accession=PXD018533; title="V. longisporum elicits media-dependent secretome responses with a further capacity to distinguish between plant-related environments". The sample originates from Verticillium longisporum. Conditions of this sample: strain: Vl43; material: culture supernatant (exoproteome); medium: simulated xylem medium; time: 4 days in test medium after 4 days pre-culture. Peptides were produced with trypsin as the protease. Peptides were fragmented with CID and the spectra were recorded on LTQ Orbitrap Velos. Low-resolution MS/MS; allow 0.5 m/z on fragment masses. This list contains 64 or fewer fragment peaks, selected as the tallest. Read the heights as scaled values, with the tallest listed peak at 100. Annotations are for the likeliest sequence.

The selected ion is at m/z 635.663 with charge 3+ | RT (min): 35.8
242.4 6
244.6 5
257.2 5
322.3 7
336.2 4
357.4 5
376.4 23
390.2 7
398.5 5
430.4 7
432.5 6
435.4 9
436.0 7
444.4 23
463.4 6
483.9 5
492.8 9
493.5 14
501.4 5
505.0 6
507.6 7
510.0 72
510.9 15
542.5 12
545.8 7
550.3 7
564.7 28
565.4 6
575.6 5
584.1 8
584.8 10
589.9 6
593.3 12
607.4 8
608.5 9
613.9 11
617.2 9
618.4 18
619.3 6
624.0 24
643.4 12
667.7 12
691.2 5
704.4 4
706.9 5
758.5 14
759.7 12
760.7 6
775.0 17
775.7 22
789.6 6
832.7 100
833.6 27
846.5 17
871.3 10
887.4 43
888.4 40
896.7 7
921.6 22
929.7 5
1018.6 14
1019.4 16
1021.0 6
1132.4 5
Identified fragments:
432.5 → y4
643.4 → y6
322.3 → y6++
758.5 → y7
921.6 → y8
1018.6 → y9
510.0 → y9++
667.7 → y12++
775.0 → y14++
832.7 → y15++
896.7 → y16++
242.4 → b2
357.4 → b3
887.4 → b8
492.8 → b9++
435.4 → b8-H2O++
444.4 → b4 or b8++
Potential peptides:
* LQDSKPAFPYDPNTIAK (confidence 99%)
PTMs: none | Molecular formula: C87H133N21O27 | Monoisotopic mass: 1903.9680 Da | Bonds covered: 9 of 16 | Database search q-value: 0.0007 | Stretches of unproven order: S4-K5, P6-F8, P12-N13, T14-K17